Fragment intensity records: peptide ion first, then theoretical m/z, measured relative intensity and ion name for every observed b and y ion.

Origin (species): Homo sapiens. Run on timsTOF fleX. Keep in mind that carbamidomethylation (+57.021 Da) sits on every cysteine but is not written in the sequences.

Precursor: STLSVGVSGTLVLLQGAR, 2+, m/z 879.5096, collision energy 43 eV
-----
m=246.156;h=44 [y2]
m=302.171;h=6 [b3]
m=303.178;h=89 [y3]
m=389.203;h=55 [b4]
m=431.236;h=51 [y4]
m=488.271;h=45 [b5]
m=544.320;h=15 [y5]
m=545.293;h=47 [b6]
m=644.361;h=39 [b7]
m=657.404;h=36 [y6]
m=731.393;h=36 [b8]
m=756.473;h=36 [y7]
m=869.557;h=8 [y8]
m=889.463;h=26 [b10]
m=970.604;h=12 [y9]
m=1027.626;h=48 [y10]
m=1101.615;h=8 [b12]
m=1114.658;h=100 [y11]
m=1213.726;h=48 [y12]
m=1214.699;h=18 [b13]
m=1270.748;h=40 [y13]
m=1369.816;h=15 [y14]
m=1456.848;h=9 [y15]
-----

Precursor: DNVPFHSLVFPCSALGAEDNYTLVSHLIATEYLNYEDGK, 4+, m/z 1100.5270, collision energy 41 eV
-----
m=329.146;h=63 [b3]
m=448.204;h=55 [y4]
m=578.793;h=62 [b10++]
m=611.267;h=34 [y5]
m=627.319;h=34 [b11++]
m=707.335;h=72 [b12++]
m=710.326;h=49 [b6]
m=750.851;h=67 [b13++]
m=786.369;h=100 [b14++]
m=797.358;h=8 [b7]
m=842.911;h=52 [b15++]
m=871.422;h=68 [b16++]
m=906.941;h=62 [b17++]
m=910.442;h=45 [b8]
m=1001.457;h=9 [y8]
m=1009.510;h=41 [b9]
m=1156.579;h=53 [b10]
m=1218.052;h=47 [b22++]
m=1229.592;h=76 [y21++]
m=1294.114;h=65 [y22++]
m=1329.632;h=65 [y23++]
m=1358.143;h=36 [y24++]
m=1414.685;h=58 [y25++]
m=1415.669;h=30 [y12]
m=1493.719;h=49 [y27++]
-----

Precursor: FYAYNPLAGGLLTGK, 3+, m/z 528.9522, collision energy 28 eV
-----
m=545.239;h=42 [b4]
m=645.393;h=100 [y7]
m=659.282;h=39 [b5]
m=716.430;h=81 [y8]
m=756.335;h=17 [b6]
m=926.567;h=74 [y10]
-----

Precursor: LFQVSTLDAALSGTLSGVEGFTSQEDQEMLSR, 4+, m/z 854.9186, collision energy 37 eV
-----
m=375.235;h=59 [y3]
m=389.218;h=56 [b3]
m=488.287;h=100 [b4]
m=506.276;h=43 [y4]
m=568.256;h=39 [y9++]
m=575.319;h=39 [b5]
m=635.318;h=33 [y5]
m=662.296;h=68 [y11++]
m=676.366;h=13 [b6]
m=763.377;h=27 [y6]
m=764.341;h=56 [y13++]
m=789.451;h=45 [b7]
m=878.396;h=33 [y15++]
m=878.404;h=40 [y7]
m=904.477;h=14 [b8]
m=906.907;h=57 [y16++]
m=950.423;h=37 [y17++]
m=975.515;h=31 [b9]
m=1006.965;h=43 [y18++]
m=1007.446;h=24 [y8]
m=1046.552;h=31 [b10]
m=1057.489;h=17 [y19++]
m=1086.000;h=41 [y20++]
m=1129.516;h=30 [y21++]
m=1135.505;h=43 [y9]
m=1159.636;h=25 [b11]
m=1222.537;h=33 [y10]
m=1323.584;h=55 [y11]
m=1404.737;h=22 [b14]
m=1470.653;h=29 [y12]
-----

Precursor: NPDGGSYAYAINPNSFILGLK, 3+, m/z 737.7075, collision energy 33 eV
-----
m=430.302;h=54 [y4]
m=441.173;h=19 [b5]
m=494.795;h=93 [y9++]
m=528.205;h=47 [b6]
m=543.386;h=55 [y5]
m=551.816;h=100 [y10++]
m=690.455;h=44 [y6]
m=691.268;h=49 [b7]
m=725.409;h=47 [y13++]
m=762.305;h=77 [b8]
m=777.487;h=22 [y7]
m=891.530;h=56 [y8]
m=925.369;h=64 [b9]
m=988.583;h=63 [y9]
m=996.406;h=79 [b10]
m=1102.625;h=44 [y10]
m=1109.490;h=19 [b11]
m=1215.710;h=60 [y11]
-----

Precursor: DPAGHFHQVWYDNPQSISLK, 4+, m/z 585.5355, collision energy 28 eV
-----
m=260.197;h=61 [y2]
m=347.229;h=45 [y3]
m=386.732;h=53 [y7++]
m=445.699;h=84 [b8++]
m=460.313;h=46 [y4]
m=478.204;h=72 [b5]
m=495.233;h=76 [b9++]
m=547.345;h=62 [y5]
m=588.273;h=53 [b10++]
m=625.273;h=17 [b6]
m=669.804;h=57 [b11++]
m=675.404;h=45 [y6]
m=727.318;h=100 [b12++]
m=762.332;h=13 [b7]
m=772.456;h=85 [y7]
m=784.339;h=48 [b13++]
m=989.459;h=18 [b9]
m=1001.526;h=20 [y9]
m=1175.538;h=34 [b10]
-----

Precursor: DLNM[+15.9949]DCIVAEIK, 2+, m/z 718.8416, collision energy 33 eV
-----
m=229.118;h=3 [b2]
m=260.197;h=32 [y2]
m=343.161;h=14 [b3]
m=389.239;h=40 [y3]
m=460.277;h=83 [y4]
m=490.197;h=14 [b4]
m=559.345;h=100 [y5]
m=605.224;h=62 [b5]
m=672.429;h=46 [y6]
m=765.254;h=28 [b6]
m=832.460;h=29 [y7]
m=878.338;h=22 [b7]
m=947.487;h=75 [y8]
m=977.407;h=18 [b8]
m=1048.444;h=19 [b9]
m=1094.522;h=58 [y9]
m=1177.486;h=4 [b10]
m=1208.565;h=33 [y10]
m=1290.570;h=19 [b11]
-----

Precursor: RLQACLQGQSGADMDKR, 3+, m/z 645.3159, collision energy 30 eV
-----
m=440.203;h=77 [y8++]
m=469.288;h=24 [b4]
m=532.743;h=68 [y10++]
m=629.319;h=50 [b5]
m=664.308;h=63 [y5]
m=742.403;h=100 [b6]
m=792.367;h=78 [y7]
m=816.367;h=59 [b15++]
m=870.461;h=21 [b7]
m=879.399;h=42 [y8]
m=927.483;h=7 [b8]
m=1064.479;h=32 [y10]
-----

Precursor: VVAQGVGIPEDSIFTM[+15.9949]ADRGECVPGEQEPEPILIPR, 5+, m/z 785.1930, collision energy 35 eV
-----
m=270.181;h=24 [b3]
m=272.172;h=25 [y2]
m=354.742;h=64 [y6++]
m=385.256;h=27 [y3]
m=398.240;h=22 [b4]
m=467.790;h=36 [y8++]
m=498.340;h=28 [y4]
m=554.330;h=19 [b6]
m=596.340;h=32 [y10++]
m=611.351;h=20 [b7]
m=611.424;h=16 [y5]
m=708.477;h=47 [y6]
m=724.435;h=74 [b8]
m=737.899;h=100 [y13++]
m=837.519;h=30 [y7]
m=934.572;h=88 [y8]
m=960.480;h=17 [y17++]
m=1038.531;h=30 [y18++]
m=1063.615;h=18 [y9]
m=1065.557;h=44 [b11]
m=1095.031;h=5 [b21++]
m=1131.563;h=33 [y20++]
m=1152.589;h=19 [b12]
m=1175.046;h=29 [b22++]
m=1224.580;h=32 [b23++]
m=1474.790;h=25 [y13]
-----

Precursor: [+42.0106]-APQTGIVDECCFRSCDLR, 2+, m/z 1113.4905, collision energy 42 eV
-----
m=709.388;h=32 [b7]
m=824.415;h=21 [b8]
m=953.462;h=38 [y7]
m=1113.488;h=77 [b10]
m=1113.493;h=100 [y8]
-----